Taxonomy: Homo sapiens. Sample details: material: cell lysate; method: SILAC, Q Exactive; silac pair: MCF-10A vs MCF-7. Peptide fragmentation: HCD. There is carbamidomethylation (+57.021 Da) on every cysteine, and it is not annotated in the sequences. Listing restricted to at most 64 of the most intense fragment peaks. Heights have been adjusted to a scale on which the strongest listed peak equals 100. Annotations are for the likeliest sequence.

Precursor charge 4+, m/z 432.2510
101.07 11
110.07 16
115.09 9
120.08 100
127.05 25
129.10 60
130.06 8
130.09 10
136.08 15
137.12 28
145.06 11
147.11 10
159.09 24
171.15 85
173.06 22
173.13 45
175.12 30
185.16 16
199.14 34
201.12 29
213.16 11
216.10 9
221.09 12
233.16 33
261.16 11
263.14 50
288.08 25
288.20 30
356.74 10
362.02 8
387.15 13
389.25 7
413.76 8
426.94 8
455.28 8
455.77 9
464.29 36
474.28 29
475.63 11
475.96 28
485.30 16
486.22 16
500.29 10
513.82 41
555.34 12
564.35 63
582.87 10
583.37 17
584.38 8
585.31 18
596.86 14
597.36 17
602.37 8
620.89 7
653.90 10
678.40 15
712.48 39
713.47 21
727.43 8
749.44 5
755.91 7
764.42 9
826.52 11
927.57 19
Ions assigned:
y1 +K 147.11
y6 712.48
y6++ 356.74
y7 +N 826.52
y7++ 413.76
y8 +T 927.57
y8++ 464.29
y9++ +V 513.82
y10++ +T 564.35
y11++ +L 620.89
y12++ +D 678.40
y14++ +GD 764.42
b2 +VV 199.14
b5 +GDD 486.22
y1-H2O 129.10
y1-NH3 130.09
y2-NH3 201.12
y8-H2O++ 455.28
y8-NH3++ 455.77
y10-H2O++ 555.34
y14-NH3++ 755.91
a2 171.15
int. GDD 288.08
int. VGDD 387.15
Likeliest peptide: VVGDDLTVTNPKRIAK
Match confidence: firm, 99%
Mods: none
Precursor mass error: -2.1 ppm
Bond coverage: 9 of 15
Observed mass: 1724.975 Da
Stretches of unproven order: G3-D4, P11-A15